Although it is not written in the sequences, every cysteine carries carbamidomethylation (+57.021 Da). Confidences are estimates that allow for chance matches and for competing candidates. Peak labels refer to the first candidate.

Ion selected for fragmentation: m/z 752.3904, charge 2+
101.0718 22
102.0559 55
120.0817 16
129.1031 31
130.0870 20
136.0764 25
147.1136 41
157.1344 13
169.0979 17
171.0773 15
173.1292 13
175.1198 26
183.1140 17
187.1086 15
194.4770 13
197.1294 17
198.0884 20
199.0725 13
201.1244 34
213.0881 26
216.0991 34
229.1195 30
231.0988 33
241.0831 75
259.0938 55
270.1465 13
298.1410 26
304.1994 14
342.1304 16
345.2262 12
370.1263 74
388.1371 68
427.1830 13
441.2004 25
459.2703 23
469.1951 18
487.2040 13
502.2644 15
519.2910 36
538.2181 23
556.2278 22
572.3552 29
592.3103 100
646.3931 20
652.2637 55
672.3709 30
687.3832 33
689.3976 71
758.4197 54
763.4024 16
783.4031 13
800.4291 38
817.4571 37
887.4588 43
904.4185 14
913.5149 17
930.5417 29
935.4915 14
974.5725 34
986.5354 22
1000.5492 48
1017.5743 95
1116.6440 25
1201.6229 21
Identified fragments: {"101.07": "imm. Q", "102.06": "a1", "129.10": "y1-H2O", "130.09": "y1-NH3", "147.11": "y1", "169.10": "internal-VS-H2O", "173.13": "internal-SL-CO", "183.11": "internal-SL-H2O", "187.11": "internal-VS", "201.12": "internal-SL", "229.12": "internal-EV", "231.10": "a2", "241.08": "b2-H2O", "259.09": "b2", "370.13": "b3-H2O", "388.14": "b3", "469.20": "b4-H2O", "487.20": "b4", "502.26": "y4-NH3", "519.29": "y4", "556.23": "b5-H2O", "672.37": "y6-NH3", "689.40": "y6", "800.43": "y7-NH3", "817.46": "y7", "913.51": "y8-NH3", "930.54": "y8", "1000.55": "y9-NH3", "1017.57": "y9", "1116.64": "y10"}
Assignment: EEEVSLQGIN[Deamidated]TRK (favoured); alternatively EEEVSLQGINTR[Deamidated]K (outside chance)
The fragments leave the site open.
Source protein: Actin-binding protein WASF2 (WASF2, Q9Y6W5)
Location: 86-98
Protein's organism: Homo sapiens

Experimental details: Sample source (organism): Homo sapiens. Recorded for this sample: material: saliva; clinical group: healthy; fraction: 1. The protease used was trypsin. Fragmentation type: HCD.